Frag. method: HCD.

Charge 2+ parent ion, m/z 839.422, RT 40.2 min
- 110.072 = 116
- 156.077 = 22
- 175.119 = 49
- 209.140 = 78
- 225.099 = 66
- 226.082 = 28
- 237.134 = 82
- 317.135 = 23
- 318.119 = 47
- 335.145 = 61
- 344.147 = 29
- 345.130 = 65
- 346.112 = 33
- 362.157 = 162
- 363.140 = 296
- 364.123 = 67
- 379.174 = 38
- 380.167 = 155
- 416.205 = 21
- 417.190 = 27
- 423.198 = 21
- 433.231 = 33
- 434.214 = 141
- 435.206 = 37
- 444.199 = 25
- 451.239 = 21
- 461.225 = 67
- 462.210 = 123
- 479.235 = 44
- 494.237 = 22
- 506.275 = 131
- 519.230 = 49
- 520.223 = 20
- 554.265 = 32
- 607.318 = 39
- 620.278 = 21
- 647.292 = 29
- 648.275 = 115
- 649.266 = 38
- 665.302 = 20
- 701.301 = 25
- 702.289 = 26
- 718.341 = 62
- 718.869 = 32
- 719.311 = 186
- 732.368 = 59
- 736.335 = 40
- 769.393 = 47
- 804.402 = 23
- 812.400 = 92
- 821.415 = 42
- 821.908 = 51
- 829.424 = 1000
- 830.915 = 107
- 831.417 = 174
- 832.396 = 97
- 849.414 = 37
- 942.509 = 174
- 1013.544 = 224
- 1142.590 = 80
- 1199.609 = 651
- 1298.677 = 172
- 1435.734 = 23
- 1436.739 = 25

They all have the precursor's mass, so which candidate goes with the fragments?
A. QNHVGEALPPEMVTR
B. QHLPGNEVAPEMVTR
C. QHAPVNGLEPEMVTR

The answer is A. Matched b and y ion counts: 15 for A, 3 for B and 4 for C.

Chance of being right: 0.99
Peaks accounted for:
* 110.072 = H immonium
* 175.119 = y1
* 209.140 = internal HV-CO
* 225.099 = b2-H2O
* 226.082 = b2-NH3
* 237.134 = internal HV
* 362.157 = b3-H2O
* 363.140 = b3-NH3
* 380.167 = b3
* 416.205 = b8-H2O 2+
* 423.198 = internal HVGE
* 451.239 = a4
* 461.225 = b4-H2O
* 462.210 = b4-NH3
* 479.235 = b4
* 506.275 = y4
* 519.230 = b5-NH3
* 554.265 = internal PPEMV
* 647.292 = b6-H2O
* 648.275 = b6-NH3
* 665.302 = b6
* 719.311 = b7-NH3
* 732.368 = y6
* 736.335 = b7
* 812.400 = y7-NH3
* 829.424 = y7
* 830.915 = parent-NH3 2+
* 831.417 = b8-H2O
* 832.396 = b8-NH3
* 849.414 = b8
* 942.509 = y8
* 1013.544 = y9
* 1142.590 = y10
* 1199.609 = y11
* 1298.677 = y12
* 1435.734 = y13
* 1436.739 = y13 isotope